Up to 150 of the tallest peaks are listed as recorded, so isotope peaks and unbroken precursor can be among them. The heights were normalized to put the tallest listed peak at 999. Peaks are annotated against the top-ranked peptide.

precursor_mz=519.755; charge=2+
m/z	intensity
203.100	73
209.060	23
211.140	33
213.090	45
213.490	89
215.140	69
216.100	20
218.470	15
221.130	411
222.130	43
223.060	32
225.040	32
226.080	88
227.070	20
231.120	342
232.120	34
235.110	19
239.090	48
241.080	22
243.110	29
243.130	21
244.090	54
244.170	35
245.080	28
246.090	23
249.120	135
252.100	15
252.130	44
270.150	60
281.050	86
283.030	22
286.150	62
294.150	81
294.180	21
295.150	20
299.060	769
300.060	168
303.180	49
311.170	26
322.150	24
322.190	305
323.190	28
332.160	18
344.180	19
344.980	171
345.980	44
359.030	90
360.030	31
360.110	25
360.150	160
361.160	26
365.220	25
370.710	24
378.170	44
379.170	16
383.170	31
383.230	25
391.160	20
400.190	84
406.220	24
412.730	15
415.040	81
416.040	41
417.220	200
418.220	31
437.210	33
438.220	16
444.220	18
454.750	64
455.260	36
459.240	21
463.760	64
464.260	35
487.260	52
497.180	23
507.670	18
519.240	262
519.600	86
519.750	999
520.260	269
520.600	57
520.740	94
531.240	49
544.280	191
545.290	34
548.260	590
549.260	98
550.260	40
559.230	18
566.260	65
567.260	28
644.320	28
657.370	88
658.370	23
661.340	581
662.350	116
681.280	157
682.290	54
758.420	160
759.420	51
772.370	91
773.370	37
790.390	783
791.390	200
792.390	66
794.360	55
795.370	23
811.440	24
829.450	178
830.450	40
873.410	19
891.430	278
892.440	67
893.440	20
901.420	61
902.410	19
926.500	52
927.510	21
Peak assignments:
ion	m/z
y6	790.390
y4	548.260
y5	661.340
a2	221.130
y7	891.430
y6 M+1	791.390
y3	417.220
b3-H2O	360.150
b2	249.120
y4 M+1	549.260
y6-H2O	772.370
y3-NH3	400.190
y7 M+1	892.440
y6 M+2	792.390
y2-NH3	286.150
y4-NH3	531.240
y2	303.180
b3	378.170
y4 M+2	550.260
y6-H2O M+1	773.370
y7-H2O²⁺	437.210
y3 M+1	418.220
int NQ	243.110
y5-NH3	644.320
int MN	246.090
y7 M+2	893.440
int TEI	344.180
y7-H2O	873.410
b3 M+1	379.170
Putative IDs: {"FTEIMNQR": "99%"}
Mods: none; Matched intensity: 37%; From protein: Hydroxymethylglutaryl-CoA synthase, mitochondrial (Hmgcs2, P22791); Observed mass: 1037.495 Da; Termini: one end was not made by the enzyme; Residues the ladder does not order: Q7-R8

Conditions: Sample organism: Rattus norvegicus. The enzyme used for digestion was trypsin. The mass spectrometer was Q Exactive HF-X.